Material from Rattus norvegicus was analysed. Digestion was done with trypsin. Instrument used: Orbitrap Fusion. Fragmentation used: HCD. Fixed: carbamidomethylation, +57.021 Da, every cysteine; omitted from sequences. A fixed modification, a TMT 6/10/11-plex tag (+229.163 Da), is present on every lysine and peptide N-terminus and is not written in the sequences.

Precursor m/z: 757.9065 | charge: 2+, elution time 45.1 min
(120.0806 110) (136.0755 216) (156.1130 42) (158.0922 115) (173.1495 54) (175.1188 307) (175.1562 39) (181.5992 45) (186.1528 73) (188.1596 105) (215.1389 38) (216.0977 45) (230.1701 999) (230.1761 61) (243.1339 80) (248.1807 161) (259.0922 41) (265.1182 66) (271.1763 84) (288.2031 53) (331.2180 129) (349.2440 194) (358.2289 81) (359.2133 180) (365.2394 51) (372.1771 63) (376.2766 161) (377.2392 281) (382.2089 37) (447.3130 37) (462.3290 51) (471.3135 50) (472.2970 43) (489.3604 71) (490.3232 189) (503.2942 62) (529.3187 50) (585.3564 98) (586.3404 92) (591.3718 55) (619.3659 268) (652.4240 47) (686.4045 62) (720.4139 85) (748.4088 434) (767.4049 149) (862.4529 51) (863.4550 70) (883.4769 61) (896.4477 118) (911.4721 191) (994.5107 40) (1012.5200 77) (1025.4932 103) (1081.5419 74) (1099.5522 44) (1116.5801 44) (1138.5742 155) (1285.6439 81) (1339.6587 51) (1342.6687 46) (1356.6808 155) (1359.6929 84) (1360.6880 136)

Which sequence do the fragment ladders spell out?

The precursor has m/z 757.9065 and charge 2+, which gives a neutral mass of 1513.798 Da.

Here is the y series, read from the C-terminus and starting from water plus a proton (19.018):
y1 175.1188: +156.1010 = R
y2 288.2031: +113.0843 = L/I
y4 503.2942: +215.0911 = a gap that fits N + T, or Q + S (order open)
y6 767.4049: +264.1107 = a gap that fits T + Y (order open)
y7 896.4477: +129.0428 = E
y8 1025.4932: +129.0455 = E
y9 1138.5742: +113.0810 = L/I
Mass difference, last y ion to MH+: 376.23 = F with the terminal +229.16

Starting from a proton (1.007), the b series reads from the N-terminus:
b1 377.2392: +376.2319 = F with the terminal +229.16
b2 490.3232: +113.0840 = L/I
b3 619.3659: +129.0427 = E
b4 748.4088: +129.0429 = E
b5 911.4721: +163.0633 = Y
b6 1012.5200: +101.0479 = T
b7 1099.5522: +87.0322 = S
Spacing between the final b ion and MH+ minus water: 397.24 = an unread stretch

Joining the ladders at b 1099.5522 and y 288.2031: 128.06 = Q

Matched peptide: FLEEYTSQLR. Calculated mass: 1513.798 Da. The mass differences alone cannot distinguish L from I.

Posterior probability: 99%
Peak assignments:
* 230.1701 = tag ion
* 748.4088 = b4
* 175.1188 = y1
* 377.2392 = b1
* 619.3659 = b3
* 136.0755 = imm Y
* 349.2440 = a1
* 911.4721 = b5
* 490.3232 = b2
* 1138.5742 = y9
* 767.4049 = y6
* 896.4477 = y7
* 158.0922 = y1-NH3
* 120.0806 = imm F
* 1025.4932 = y8
* 720.4139 = a4
* 271.1763 = y2-NH3
* 243.1339 = LE internal
* 1012.5200 = b6
* 1081.5419 = b7-H2O
* 265.1182 = YT internal
* 372.1771 = LEE internal
* 503.2942 = y4
* 883.4769 = a5
* 591.3718 = a3
* 288.2031 = y2
* 462.3290 = a2
* 216.0977 = SQ internal
* 1099.5522 = b7
* 259.0922 = EE internal
* 994.5107 = b6-H2O
* 215.1389 = LE-CO internal